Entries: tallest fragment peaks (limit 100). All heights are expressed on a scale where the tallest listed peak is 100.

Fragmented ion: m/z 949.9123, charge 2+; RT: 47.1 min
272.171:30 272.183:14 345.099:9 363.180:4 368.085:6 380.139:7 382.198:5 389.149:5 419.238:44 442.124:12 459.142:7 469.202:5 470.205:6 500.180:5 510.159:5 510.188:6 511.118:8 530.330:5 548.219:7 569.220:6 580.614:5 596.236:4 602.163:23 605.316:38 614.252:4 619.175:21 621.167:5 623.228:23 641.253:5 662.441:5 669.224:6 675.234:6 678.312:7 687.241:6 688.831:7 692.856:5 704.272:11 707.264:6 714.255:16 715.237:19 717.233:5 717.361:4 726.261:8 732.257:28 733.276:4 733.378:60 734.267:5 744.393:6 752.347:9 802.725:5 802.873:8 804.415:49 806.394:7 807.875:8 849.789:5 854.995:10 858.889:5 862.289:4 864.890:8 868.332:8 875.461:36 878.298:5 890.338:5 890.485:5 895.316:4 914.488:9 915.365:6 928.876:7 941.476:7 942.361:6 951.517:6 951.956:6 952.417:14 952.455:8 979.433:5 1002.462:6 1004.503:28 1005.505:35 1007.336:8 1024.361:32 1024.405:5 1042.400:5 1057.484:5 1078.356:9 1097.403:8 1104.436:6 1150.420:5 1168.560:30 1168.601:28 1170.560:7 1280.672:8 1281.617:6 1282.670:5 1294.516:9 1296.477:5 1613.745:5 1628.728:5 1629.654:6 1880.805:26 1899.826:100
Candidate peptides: {"GDDGNC(cam)IYEAAQWFPR": "99%"}
Modifications: carbamidomethylation on C6; Calculated mass: 1897.8053 Da; Explained intensity: 40%; Bond coverage: 11 of 15; Protein's organism: Caulobacter vibrioides; Order not shown by the fragments: G1-G4, P15-R16
Peaks accounted for: [(272.171, "y2 +PR"), (419.238, "y3 +F"), (605.316, "y4 +W"), (733.378, "y5 +Q"), (804.415, "y6 +A"), (875.461, "y7 +A"), (1004.503, "y8 +E"), (345.099, "b4"), (459.142, "b5 +N"), (619.175, "b6 +C(cam)"), (732.257, "b7 +I"), (895.316, "b8 +Y"), (1024.361, "b9 +E"), (1294.516, "b12 +AAQ"), (442.124, "b5-NH3"), (602.163, "b6-NH3"), (714.255, "b7-H2O"), (715.237, "b7-NH3"), (878.298, "b8-NH3"), (1007.336, "b9-NH3")]

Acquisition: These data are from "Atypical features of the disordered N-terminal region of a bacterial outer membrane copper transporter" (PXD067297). Sample: Caulobacter vibrioides NA1000. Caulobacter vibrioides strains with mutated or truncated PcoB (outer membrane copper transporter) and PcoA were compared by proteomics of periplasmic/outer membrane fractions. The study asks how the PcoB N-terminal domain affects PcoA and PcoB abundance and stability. Sample details: strain: NA1000; medium: PYE. The protease here was trypsin. Measurements were performed with timsTOF Pro as the instrument.